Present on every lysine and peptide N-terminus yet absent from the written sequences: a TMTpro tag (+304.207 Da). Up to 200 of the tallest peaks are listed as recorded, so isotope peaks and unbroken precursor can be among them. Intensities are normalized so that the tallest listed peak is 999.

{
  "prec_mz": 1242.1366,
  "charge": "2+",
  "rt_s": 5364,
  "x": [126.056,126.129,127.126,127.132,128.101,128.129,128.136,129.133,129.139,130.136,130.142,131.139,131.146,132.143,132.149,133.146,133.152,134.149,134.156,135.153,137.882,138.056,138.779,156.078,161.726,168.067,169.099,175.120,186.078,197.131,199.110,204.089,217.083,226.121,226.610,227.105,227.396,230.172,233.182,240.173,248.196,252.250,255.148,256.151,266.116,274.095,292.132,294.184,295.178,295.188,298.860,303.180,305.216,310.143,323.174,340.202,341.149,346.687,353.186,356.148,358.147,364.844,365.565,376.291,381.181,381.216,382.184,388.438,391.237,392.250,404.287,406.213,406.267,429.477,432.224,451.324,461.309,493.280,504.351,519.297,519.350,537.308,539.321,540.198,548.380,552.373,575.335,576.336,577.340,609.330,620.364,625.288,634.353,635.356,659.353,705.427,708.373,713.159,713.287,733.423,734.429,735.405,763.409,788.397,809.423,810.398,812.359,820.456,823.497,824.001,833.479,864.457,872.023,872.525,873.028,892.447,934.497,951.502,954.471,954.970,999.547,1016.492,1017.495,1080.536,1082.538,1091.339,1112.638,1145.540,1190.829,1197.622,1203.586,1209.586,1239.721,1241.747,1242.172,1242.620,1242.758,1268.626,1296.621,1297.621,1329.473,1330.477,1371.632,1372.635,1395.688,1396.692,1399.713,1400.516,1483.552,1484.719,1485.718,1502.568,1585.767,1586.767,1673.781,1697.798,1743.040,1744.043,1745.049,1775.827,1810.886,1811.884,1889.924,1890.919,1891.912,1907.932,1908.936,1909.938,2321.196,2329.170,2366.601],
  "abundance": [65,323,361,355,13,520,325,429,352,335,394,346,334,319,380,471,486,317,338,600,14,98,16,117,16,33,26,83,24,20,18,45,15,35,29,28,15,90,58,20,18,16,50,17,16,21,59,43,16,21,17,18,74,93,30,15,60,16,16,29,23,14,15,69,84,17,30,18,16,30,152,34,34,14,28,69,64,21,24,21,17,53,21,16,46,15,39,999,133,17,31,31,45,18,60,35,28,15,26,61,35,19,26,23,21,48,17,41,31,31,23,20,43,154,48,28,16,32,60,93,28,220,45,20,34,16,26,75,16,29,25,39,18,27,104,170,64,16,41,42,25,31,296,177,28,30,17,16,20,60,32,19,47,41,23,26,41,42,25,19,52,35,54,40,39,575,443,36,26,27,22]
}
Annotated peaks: 126.129 reporter, 127.126 reporter, 127.132 reporter, 128.129 reporter, 128.136 reporter, 129.133 reporter, 129.139 reporter, 130.136 reporter, 130.142 reporter, 131.139 reporter, 131.146 reporter, 132.143 reporter, 132.149 reporter, 133.146 reporter, 133.152 reporter, 134.149 reporter, 134.156 reporter, 135.153 reporter, 175.120 y_1, 199.110 internal-PE-CO, 226.121 internal-PQ, 227.105 internal-PE, 305.216 intact tag, 310.143 internal-DPP, 323.174 internal-PPQ, 356.148 internal-PEE, 358.147 internal-EPM, 376.291 a_1, 404.287 b_1, 432.224 y_4, 461.309 b_2, 537.308 internal-PPQTL, 576.336 b_3, 577.340 b_3 M+1, 659.353 y_6, 713.287 internal-PEEPME, 788.397 y_7, 954.471 y_17^2, 954.970 y_17^2 M+1, 999.547 b_7, 1016.492 y_9, 1017.495 y_9 M+1, 1112.638 b_8, 1145.540 y_10, 1371.632 y_12, 1372.635 y_12 M+1, 1484.719 y_13, 1485.718 y_13 M+1, 1585.767 y_14, 1586.767 y_14 M+1, 1810.886 y_16, 1811.884 y_16 M+1, 1889.924 y_17-H2O, 1890.919 y_17-H2O M+1, 1891.912 y_17-H2O M+2, 1907.932 y_17, 1908.936 y_17 M+1, 1909.938 y_17 M+2
Peptide: VGDPPQTLPEEPMEVQGAER
Certainty: 0.99
Other contenders: none
Chemical formula: C100[13C]7H172N26[15N]2O37S
Error: +10.1 ppm
Cleavages seen: 13 of 19
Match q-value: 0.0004
Taxon: Mus musculus
Precursor neutral mass: 2482.259 Da
Residues the ladder does not order: P5-Q6, P9-E10, P12-M13, V15-Q16, G17-E19

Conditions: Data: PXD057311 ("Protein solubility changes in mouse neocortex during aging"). Source species: Mus musculus. Conditions of this sample: run type: fraction series; material: neocortex; fraction: basic pH fraction 30. Protease used: trypsin. MS2 spectra: HCD, acquired on Orbitrap Exploris 480.